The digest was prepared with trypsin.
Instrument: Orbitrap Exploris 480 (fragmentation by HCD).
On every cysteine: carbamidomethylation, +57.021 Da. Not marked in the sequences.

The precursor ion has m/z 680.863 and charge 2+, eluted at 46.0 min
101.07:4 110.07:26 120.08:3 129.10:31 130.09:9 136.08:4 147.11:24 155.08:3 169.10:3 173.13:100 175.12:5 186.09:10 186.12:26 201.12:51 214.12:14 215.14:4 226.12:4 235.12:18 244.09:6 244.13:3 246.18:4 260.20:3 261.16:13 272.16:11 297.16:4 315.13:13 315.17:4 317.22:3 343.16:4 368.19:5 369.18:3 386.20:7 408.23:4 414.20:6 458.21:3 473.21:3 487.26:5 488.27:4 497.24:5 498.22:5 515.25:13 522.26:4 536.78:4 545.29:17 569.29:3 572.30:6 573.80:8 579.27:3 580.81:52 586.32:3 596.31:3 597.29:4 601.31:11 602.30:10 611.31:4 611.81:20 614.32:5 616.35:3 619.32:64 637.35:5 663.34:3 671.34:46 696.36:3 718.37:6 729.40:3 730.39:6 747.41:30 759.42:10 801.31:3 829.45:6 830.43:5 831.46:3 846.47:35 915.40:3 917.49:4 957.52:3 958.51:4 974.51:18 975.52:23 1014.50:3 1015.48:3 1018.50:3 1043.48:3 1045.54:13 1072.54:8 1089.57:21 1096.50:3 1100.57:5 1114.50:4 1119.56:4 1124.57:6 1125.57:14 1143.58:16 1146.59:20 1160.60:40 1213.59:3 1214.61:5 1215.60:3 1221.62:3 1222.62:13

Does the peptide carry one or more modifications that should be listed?
No, none.

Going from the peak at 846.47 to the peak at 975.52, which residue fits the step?
Gap of 129.05 observed, consistent with residue mass 129.04 for glutamate (E).

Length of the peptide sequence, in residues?
It has 12 residues.

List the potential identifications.
1. SIANEVKPNFNK - firm, 99%

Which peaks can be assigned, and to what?
173.13 a2, 619.32 y5, 580.81 y10^2, 201.12 b2, 1160.60 y10, 846.47 y7, 129.10 y1-H2O, 747.41 y6, 147.11 y1, 975.52 y8, 1089.57 y9, 545.29 y9^2, 1143.58 y10-NH3, 315.13 internal ANE, 261.16 y2, 515.25 b5, 272.16 b3, 186.09 internal AN, 602.30 y5-NH3, 130.09 y1-NH3, 1072.54 y9-NH3, 386.20 b4, 414.20 internal ANEV, 244.09 internal NE, 572.30 y10-NH3^2, 730.39 y6-NH3, 498.22 b5-NH3, 1100.57 b10, 368.19 b4-H2O, 497.24 b5-H2O, 1214.61 b11, 637.35 y11^2, 614.32 b6, 408.23 y3, 488.27 y8^2, 597.29 b6-NH3, 522.26 y4, 343.16 internal NEV, 958.51 y8-NH3, 536.78 y9-NH3^2, 369.18 b4-NH3, 120.08 imm. F, 957.52 y8-H2O, 586.32 a6, 473.21 internal PNFN, 244.13 y2-NH3, 596.31 b6-H2O

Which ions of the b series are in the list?
b2, b3, b4, b5, b6, b10 and b11.

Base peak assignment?
Ion: a2. m/z: 173.13. Corresponds to the first 2 residues (SI), charge 1+, minus CO.

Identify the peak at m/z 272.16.
m/z 272.16 corresponds to b3, i.e. the first 3 residues (SIA), charge 1+.